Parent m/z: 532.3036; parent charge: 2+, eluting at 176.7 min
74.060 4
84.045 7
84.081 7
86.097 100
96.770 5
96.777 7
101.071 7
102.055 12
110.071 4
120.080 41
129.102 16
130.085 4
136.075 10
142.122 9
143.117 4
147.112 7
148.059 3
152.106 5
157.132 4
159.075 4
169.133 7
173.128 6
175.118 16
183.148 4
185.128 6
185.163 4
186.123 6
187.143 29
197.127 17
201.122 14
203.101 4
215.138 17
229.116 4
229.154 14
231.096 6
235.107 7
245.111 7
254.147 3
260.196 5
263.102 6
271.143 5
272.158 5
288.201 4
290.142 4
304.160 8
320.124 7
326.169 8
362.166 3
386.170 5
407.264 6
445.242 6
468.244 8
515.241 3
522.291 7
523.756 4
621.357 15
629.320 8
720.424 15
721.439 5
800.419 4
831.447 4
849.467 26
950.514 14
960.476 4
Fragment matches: [(147.112, "y1"), (260.196, "y2"), (407.264, "y3"), (522.291, "y4"), (621.357, "y5"), (720.424, "y6"), (849.467, "y7"), (950.514, "y8"), (215.138, "b2"), (129.102, "y1-H2O"), (130.085, "y1-NH3"), (197.127, "b2-H2O"), (326.169, "b3-H2O"), (187.143, "a2"), (201.122, "int. EV-CO"), (203.101, "int. TE-CO"), (229.116, "int. EV"), (231.096, "int. TE"), (235.107, "int. DF-CO"), (263.102, "int. DF"), (74.060, "immonium T"), (84.045, "immonium E-H2O"), (84.081, "immonium K-NH3"), (86.097, "immonium L/I"), (102.055, "immonium E"), (120.080, "immonium F")]
Assignment: LTEVVDFLK
Confidence: secure
Competing matches: n/a
Modifications: none
Error: -3.3 ppm
Peptide ends: one end was not made by the enzyme
Residues whose order the peaks leave open: none

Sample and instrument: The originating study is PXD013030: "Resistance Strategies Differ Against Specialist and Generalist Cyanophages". Sample conditions: organism: Synechococcus; treatment: cyanophage infection. The peptides come from proteins digested with trypsin. Instrument: Q Exactive (fragmentation by HCD).